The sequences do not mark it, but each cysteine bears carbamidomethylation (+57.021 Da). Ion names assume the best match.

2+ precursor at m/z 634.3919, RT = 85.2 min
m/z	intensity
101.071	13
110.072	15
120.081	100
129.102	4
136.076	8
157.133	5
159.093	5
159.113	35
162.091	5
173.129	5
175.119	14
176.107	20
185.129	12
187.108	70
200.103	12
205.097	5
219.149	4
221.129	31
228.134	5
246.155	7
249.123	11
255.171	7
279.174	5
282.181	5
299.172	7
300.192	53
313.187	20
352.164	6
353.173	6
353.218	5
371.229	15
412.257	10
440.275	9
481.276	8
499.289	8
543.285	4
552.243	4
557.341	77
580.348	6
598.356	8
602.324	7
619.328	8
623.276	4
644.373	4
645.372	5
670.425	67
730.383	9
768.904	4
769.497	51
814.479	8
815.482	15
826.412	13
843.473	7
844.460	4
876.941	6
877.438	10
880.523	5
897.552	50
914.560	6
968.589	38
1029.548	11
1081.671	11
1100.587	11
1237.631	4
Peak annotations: 175.119 [y1 +R]; 246.155 [y2 +A]; 557.341 [y5 +PTL]; 670.425 [y6 +L]; 769.497 [y7 +V]; 897.552 [y8 +Q]; 968.589 [y9 +A]; 1081.671 [y10 +L]; 187.108 [b2 +SV]; 300.192 [b3 +L]; 371.229 [b4 +A]; 499.289 [b5 +Q]; 598.356 [b6 +V]; 880.523 [y8-NH3]; 440.275 [y8-H2O²⁺]; 282.181 [b3-H2O]; 353.218 [b4-H2O]; 481.276 [b5-H2O]; 580.348 [b6-H2O]; 159.113 [a2]; 157.133 [int(LA-CO)]; 185.129 [int(LA)]; 200.103 [int(AQ)]; 228.134 [int(QV)]; 299.172 [int(AQV)]; 313.187 [int(LAQ)]; 412.257 [int(VLAQ)]; 101.071 [imm. Q]
Peptide candidates:
1. SVLAQVLPTLAR (confidence 99%)
Chemical formula: C57H102N16O16
Calculated mass: 1266.7660 Da
Share of listed intensity explained: 62%
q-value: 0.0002
From protein: Gcn-1 (WBGene00092102, A0A2A6BR36)
Species: Pristionchus pacificus
Observed mass: 1266.769 Da

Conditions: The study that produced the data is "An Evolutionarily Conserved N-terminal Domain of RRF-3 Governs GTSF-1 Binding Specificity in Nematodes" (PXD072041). The study's record names Caenorhabditis briggsae and Pristionchus pacificus. Sample details: material: whole animals (gravid adults); genotype: wild type; treatment: IgG control (rabbit IgG); time: adult; extract: immunoprecipitation. Proteins were subjected to digestion with trypsin. The instrument in this experiment was Q Exactive Plus; ions were fragmented by HCD.